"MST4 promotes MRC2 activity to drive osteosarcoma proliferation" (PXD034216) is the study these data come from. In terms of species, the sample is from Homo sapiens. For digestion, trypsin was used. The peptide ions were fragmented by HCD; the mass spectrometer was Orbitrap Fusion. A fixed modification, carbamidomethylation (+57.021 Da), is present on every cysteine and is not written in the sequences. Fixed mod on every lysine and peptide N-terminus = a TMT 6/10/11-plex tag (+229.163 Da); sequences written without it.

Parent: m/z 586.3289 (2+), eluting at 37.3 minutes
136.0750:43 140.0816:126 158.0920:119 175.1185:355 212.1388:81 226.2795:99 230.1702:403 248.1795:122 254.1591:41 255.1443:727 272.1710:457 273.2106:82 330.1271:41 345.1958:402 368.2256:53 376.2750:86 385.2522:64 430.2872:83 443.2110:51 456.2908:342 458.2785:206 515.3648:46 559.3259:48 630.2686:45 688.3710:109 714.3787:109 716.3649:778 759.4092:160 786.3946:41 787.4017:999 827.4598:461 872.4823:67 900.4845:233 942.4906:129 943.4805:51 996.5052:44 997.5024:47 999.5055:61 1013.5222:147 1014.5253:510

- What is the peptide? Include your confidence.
  DIEEAIPR
Assignment confidence: near certain

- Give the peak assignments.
  158.0920 = y1-NH3; 175.1185 = y1; 230.1702 = tag ion; 254.1591 = y2-H2O; 255.1443 = y2-NH3; 272.1710 = y2; 330.1271 = internal EEA; 345.1958 = b1; 368.2256 = y3-NH3; 385.2522 = y3; 430.2872 = a2; 443.2110 = internal IEEA; 456.2908 = y4; 458.2785 = b2; 559.3259 = a3; 688.3710 = a4; 714.3787 = y6; 716.3649 = b4; 759.4092 = a5; 787.4017 = b5; 827.4598 = y7; 900.4845 = b6